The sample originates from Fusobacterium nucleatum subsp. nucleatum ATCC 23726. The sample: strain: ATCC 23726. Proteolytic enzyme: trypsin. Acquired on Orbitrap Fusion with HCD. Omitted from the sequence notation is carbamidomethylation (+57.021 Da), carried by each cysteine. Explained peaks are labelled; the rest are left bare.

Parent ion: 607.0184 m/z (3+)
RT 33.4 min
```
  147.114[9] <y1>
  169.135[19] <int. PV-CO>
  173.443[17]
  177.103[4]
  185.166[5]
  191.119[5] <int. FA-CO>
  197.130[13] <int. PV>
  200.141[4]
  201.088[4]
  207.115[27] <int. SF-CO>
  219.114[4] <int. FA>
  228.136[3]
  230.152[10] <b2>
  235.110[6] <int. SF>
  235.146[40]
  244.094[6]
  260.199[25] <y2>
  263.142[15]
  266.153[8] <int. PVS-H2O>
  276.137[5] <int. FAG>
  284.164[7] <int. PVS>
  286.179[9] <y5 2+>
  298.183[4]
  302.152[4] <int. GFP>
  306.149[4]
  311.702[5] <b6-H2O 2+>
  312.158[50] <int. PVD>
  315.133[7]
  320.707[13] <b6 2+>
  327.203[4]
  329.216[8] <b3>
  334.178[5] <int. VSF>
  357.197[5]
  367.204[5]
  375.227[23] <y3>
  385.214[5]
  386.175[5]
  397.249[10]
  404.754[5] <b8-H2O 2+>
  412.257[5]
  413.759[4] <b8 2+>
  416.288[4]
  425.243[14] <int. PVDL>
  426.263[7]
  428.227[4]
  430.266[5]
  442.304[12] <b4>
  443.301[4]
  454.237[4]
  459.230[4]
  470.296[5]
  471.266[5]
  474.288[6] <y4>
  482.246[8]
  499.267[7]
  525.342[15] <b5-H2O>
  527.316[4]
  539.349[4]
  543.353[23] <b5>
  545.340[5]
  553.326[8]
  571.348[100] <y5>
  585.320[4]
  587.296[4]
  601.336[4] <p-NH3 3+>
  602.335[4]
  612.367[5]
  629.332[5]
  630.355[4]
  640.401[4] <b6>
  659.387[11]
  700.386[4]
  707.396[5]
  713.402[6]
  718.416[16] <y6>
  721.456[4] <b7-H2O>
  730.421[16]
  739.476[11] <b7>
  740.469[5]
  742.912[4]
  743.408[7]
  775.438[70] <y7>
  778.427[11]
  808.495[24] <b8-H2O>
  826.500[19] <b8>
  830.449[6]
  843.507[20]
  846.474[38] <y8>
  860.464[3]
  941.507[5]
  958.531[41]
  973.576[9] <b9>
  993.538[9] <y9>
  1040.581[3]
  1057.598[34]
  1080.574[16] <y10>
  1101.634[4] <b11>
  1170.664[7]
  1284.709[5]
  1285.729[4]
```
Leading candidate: TKVITPVSFAGFPVDLK 0.99
Modifications: none | Elemental formula: C87H139N19O23 | Calculated mass: 1818.0291 Da | Error: +2.3 ppm | Backbone bonds with an ion: 15 of 16 | Observed mass: 1818.033 Da | Order not fixed by the main ion series: T1-K2